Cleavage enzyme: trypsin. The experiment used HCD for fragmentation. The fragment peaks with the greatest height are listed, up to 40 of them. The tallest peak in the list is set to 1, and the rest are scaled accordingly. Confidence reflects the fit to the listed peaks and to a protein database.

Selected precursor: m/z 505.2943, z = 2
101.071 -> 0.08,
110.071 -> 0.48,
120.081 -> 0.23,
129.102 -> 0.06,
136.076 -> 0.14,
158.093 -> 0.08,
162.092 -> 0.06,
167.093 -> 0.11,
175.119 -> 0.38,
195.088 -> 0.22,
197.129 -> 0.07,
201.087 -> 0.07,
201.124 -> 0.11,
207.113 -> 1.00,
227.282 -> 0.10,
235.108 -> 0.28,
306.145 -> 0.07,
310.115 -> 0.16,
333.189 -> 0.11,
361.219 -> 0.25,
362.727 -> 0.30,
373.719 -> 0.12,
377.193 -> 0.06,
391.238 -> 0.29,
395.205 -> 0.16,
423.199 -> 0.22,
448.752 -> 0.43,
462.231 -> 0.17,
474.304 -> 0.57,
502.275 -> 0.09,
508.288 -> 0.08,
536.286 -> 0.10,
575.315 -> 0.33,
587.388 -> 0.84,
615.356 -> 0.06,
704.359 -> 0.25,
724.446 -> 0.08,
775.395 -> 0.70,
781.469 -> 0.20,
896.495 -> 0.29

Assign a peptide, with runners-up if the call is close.
* IDGHLISVR (0.99)

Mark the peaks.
{"y5": 587.388, "y4": 474.304, "immonium H": 110.071, "y8++": 448.752, "y1": 175.119, "y6++": 362.727, "y8": 896.495, "y7++": 391.238, "y3": 361.219, "internal GH": 195.088, "b4": 423.199, "y7": 781.469, "internal DGH": 310.115, "a4": 395.205, "internal GH-CO": 167.093, "a2": 201.124, "b5": 536.286, "y1-NH3": 158.093, "y6": 724.446, "a5": 508.288}